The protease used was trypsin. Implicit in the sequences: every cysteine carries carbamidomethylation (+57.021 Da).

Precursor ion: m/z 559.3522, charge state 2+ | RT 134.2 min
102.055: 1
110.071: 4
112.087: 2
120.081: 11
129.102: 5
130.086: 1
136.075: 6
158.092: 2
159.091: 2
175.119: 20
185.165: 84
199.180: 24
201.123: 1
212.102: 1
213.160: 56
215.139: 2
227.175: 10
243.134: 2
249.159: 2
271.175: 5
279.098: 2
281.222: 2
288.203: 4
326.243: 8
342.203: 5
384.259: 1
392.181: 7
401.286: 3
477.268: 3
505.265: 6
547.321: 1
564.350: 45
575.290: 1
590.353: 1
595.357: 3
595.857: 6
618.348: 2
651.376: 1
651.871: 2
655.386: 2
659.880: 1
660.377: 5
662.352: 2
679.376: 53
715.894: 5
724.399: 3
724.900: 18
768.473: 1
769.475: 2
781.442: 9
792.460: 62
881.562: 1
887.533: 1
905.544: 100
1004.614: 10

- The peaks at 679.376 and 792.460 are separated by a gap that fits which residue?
  Between the peaks lies a gap of 113.084, matching leucine or isoleucine (L/I), for which the residue mass is 113.084.

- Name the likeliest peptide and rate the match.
  LVILDYIIR - 99%

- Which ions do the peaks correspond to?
  112.087 [immonium R-NH3], 136.075 [immonium Y], 158.092 [y_1-NH3], 175.119 [y_1], 185.165 [a_2], 199.180 [int(IL-CO)], 213.160 [b_2], 227.175 [int(IL)], 271.175 [y_2-NH3], 279.098 [int(DY)], 288.203 [y_2], 326.243 [b_3], 342.203 [int(ILD)], 384.259 [y_3-NH3], 392.181 [int(LDY)], 401.286 [y_3], 505.265 [int(ILDY)], 547.321 [y_4-NH3], 564.350 [y_4], 662.352 [y_5-NH3], 679.376 [y_5], 792.460 [y_6], 887.533 [y_7-H2O], 905.544 [y_7], 1004.614 [y_8]

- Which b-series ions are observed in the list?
  b2 and b3.

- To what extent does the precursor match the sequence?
  Theoretical m/z 559.3526; mass error -0.7 ppm.

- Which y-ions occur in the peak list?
  y1, y2, y3, y4, y5, y6, y7 and y8.

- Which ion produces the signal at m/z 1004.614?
  m/z 1004.614 is identified as y_8, representing the last 8 residues (VILDYIIR), charge 1+.